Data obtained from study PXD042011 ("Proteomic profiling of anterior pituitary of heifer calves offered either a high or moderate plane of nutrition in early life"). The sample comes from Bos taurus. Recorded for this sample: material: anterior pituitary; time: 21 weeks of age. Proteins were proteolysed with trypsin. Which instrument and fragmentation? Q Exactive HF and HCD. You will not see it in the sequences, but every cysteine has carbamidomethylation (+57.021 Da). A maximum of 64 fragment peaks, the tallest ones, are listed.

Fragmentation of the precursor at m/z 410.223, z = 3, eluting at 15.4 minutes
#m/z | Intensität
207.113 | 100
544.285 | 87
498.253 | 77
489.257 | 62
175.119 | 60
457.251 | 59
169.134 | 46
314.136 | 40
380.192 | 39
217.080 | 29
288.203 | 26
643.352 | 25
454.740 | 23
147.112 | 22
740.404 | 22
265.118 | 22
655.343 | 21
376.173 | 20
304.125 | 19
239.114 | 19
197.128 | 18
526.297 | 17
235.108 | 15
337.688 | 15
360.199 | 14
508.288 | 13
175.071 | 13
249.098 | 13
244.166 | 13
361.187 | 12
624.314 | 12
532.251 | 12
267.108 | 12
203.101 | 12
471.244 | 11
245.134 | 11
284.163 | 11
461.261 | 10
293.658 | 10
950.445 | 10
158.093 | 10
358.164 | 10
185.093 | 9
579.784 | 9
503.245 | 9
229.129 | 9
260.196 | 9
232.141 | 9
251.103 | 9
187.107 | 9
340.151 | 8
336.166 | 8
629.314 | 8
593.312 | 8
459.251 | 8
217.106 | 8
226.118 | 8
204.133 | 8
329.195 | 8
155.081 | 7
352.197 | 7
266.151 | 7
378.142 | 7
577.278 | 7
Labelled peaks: 544.285 [y5] | 489.257 [b4] | 175.119 [y1] | 457.251 [y4] | 643.352 [y6] | 740.404 [y7] | 376.173 [b3] | 239.114 [b2] | 360.199 [y3] | 471.244 [b4-H2O] | 245.134 [b4++] | 284.163 [int PVS] | 461.261 [a4] | 293.658 [b5++] | 158.093 [y1-NH3] | 358.164 [b3-H2O] | 229.129 [y4++] | 232.141 [y2] | 352.197 [int THL] | 266.151 [int PVS-H2O]
Putative peptide: HTHLPVSPQGR 99%
Mods: none
Formula: C53H85N19O15
Calculated mass: 1227.6473 Da
Explained intensity: 37%
Protein match: Fibronectin type III domain-containing protein 1 (FNDC1, E1BI51)
Residues: 494-504
Species: Bos taurus
Observed mass: 1227.647 Da